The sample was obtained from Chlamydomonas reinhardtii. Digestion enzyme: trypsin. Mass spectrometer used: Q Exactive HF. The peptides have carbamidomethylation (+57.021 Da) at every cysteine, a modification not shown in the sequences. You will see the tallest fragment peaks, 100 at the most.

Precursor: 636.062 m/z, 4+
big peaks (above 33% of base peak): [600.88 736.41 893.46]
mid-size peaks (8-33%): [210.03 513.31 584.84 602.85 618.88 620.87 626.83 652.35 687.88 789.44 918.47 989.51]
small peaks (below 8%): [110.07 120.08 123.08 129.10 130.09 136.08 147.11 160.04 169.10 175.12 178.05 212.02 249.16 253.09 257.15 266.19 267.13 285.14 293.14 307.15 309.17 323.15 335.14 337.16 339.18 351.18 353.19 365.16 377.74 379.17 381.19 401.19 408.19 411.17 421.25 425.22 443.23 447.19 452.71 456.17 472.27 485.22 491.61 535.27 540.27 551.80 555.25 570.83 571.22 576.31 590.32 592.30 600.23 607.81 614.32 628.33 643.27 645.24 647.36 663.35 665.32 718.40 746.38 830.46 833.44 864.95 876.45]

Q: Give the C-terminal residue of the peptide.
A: Arginine, R.

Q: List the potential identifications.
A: HDASGCKGGAEPAYDALSPLAAARR - very strong, 99%

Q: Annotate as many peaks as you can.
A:
imm. H	110.07
imm. Y	136.08
y_1	175.12
b_2	253.09
y_7 2+	377.74
b_4	411.17
y_8 2+	421.25
int. PAYD	447.19
y_10 2+	513.31
y_11 2+	570.83
y_12 2+	652.35
y_13 2+	687.88
y_14 2+	736.41
y_17 2+	864.95
y_18 2+	893.46

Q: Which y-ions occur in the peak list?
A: y1, y7, y8, y10, y11, y12, y13, y14, y17 and y18.